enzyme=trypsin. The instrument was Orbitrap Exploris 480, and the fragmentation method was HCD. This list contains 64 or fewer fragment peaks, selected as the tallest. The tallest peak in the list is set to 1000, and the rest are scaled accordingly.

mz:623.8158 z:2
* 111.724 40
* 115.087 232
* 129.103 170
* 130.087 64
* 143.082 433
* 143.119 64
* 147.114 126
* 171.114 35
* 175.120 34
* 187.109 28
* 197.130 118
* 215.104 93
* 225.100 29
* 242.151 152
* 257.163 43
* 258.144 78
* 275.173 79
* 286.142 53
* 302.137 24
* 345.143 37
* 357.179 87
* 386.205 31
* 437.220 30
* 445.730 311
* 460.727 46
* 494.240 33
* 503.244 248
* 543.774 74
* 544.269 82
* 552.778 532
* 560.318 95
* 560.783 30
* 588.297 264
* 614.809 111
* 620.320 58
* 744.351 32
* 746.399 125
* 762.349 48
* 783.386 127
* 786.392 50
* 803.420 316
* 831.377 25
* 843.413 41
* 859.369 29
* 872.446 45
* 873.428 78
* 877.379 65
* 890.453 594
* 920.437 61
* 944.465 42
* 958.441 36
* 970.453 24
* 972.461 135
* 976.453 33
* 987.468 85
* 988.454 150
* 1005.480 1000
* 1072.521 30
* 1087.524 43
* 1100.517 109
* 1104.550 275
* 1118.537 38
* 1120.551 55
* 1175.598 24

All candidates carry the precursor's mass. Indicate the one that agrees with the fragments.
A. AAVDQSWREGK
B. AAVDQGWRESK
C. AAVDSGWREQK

The answer is C, AAVDSGWREQK. Looking at matched b and y ions, we get 13 for A, 13 for B and 19 for C.

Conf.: 99%
Fragment annotation:
y8+ 1005.480
y7+ 890.453
y9++ 552.778
b2+ 143.082
y6+ 803.420
y7++ 445.730
y9+ 1104.550
y10++ 588.297
y8++ 503.244
a2+ 115.087
y1-H2O+ 129.103
b3+ 242.151
y8-NH3+ 988.454
b9+ 972.461
y1+ 147.114
y5+ 746.399
p-H2O++ 614.809
b10+ 1100.517
y4+ 560.318
int VD 215.104
b4+ 357.179
y8-H2O+ 987.468
y9-NH3++ 544.269
y2+ 275.173
y2-NH3+ 258.144
y7-NH3+ 873.428
y9-H2O++ 543.774
int AV-CO 143.119
y1-NH3+ 130.087
int AVD 286.142
y6-NH3+ 786.392
y7-H2O+ 872.446
y9-NH3+ 1087.524
y2-H2O+ 257.163
a9+ 944.465
b8+ 843.413
int AV 171.114
y8-H2O++ 494.240
y3-H2O+ 386.205
y7-NH3++ 437.220
a10+ 1072.521
int VD-CO 187.109
int VDS 302.137
y10+ 1175.598